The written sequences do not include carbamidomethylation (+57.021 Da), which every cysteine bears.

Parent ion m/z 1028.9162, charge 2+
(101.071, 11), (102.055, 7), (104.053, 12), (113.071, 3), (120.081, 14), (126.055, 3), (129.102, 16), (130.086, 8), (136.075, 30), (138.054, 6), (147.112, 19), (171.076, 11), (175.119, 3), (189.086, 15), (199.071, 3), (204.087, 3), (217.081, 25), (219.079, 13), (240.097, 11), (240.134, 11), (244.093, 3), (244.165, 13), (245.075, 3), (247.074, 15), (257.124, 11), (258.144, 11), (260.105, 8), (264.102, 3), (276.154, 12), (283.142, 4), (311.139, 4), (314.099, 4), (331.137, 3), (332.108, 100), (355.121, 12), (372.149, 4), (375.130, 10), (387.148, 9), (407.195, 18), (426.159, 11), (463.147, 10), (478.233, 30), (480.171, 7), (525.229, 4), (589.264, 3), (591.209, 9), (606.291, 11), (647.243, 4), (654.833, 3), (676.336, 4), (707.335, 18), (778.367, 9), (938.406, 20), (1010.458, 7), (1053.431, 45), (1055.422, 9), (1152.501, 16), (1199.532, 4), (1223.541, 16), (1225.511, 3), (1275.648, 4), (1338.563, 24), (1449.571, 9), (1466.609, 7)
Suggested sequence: SEDMQQDAVDCATQAMEK - almost certain, 99%
Modified residues: only the fixed ones
Molecular formula: C79H129N23O35S3
Monoisotopic mass: 2055.8184 Da
Explained peaks:
101.071  Q immonium
102.055  E immonium
104.053  M immonium
129.102  y1-H2O
130.086  y1-NH3
147.112  y1
189.086  a2
199.071  b2-H2O
217.081  b2
219.079  int. DM-CO
244.093  int. QD
245.075  int. ED
247.074  int. DM
257.124  int. QQ
258.144  y2-H2O
260.105  int. MQ
276.154  y2
314.099  b3-H2O
332.108  b3
372.149  int. QQD
375.130  int. DMQ
407.195  y3
463.147  b4
478.233  y4
589.264  y5-NH3
591.209  b5
606.291  y5
707.335  y6
778.367  y7
938.406  y8
1053.431  y9
1152.501  y10
1223.541  y11
1338.563  y12
1466.609  y13

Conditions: The sample under study is from Homo sapiens. Sample conditions: run type: fraction series; material: post-mortem brain tissue; clinical group: dementia; fraction: ERLIC fraction 17. Fragmentation: HCD.